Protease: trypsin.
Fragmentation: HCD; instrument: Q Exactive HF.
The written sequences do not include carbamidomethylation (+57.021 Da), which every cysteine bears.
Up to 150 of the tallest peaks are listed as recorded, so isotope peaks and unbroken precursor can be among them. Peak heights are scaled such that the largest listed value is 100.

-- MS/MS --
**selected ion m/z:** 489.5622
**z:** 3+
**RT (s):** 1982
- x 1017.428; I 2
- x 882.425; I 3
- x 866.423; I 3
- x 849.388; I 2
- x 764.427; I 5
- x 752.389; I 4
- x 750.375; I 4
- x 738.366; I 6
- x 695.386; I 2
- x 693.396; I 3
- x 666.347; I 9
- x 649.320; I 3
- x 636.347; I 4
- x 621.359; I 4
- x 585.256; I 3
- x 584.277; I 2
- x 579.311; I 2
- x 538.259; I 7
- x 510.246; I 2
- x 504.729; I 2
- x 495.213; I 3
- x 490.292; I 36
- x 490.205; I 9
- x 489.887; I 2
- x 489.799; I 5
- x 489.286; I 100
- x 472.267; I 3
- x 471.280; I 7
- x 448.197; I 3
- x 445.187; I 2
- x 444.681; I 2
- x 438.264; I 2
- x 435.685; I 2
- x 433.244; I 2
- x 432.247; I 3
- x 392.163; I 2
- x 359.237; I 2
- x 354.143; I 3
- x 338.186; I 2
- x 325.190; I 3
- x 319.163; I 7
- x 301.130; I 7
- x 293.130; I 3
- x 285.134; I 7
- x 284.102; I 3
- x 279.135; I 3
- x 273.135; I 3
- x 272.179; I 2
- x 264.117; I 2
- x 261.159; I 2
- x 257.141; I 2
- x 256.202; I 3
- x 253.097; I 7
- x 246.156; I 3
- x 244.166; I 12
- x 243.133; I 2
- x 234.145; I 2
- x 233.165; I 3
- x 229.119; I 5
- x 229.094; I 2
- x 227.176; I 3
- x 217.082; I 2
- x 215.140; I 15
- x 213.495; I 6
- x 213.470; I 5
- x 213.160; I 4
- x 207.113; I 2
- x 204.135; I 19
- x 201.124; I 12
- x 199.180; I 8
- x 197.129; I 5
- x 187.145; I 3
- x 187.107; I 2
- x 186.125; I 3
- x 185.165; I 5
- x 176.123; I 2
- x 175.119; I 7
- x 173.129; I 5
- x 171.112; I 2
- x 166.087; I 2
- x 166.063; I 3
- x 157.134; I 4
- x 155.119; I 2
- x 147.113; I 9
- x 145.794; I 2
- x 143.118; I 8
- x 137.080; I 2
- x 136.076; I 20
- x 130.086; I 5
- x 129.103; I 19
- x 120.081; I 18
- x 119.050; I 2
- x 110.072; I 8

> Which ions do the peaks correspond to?
110.072 is imm. H, 120.081 is imm. F, 129.103 is y(1)-H2O, 130.086 is y(1)-NH3, 136.076 is imm. Y, 137.080 is imm. Y isotope, 147.113 is y(1), 186.125 is y(2)-H2O, 187.107 is y(2)-NH3, 204.135 is y(2), 273.135 is a(2), 293.130 is b(4)++, 301.130 is b(2), 319.163 is y(3), 354.143 is internal HSE, 392.163 is b(6)-H2O++, 432.247 is y(4), 435.685 is b(7)-H2O++, 444.681 is b(7)++, 445.187 is b(7)++ isotope, 448.197 is b(3), 510.246 is y(9)++, 579.311 is y(5), 585.256 is b(4), 649.320 is y(6)-NH3, 666.347 is y(6), 882.425 is y(8), 1017.428 is b(8)-H2O

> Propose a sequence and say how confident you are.
YHFHSESFLDGK
Match confidence: 0.99
Alternatives: n/a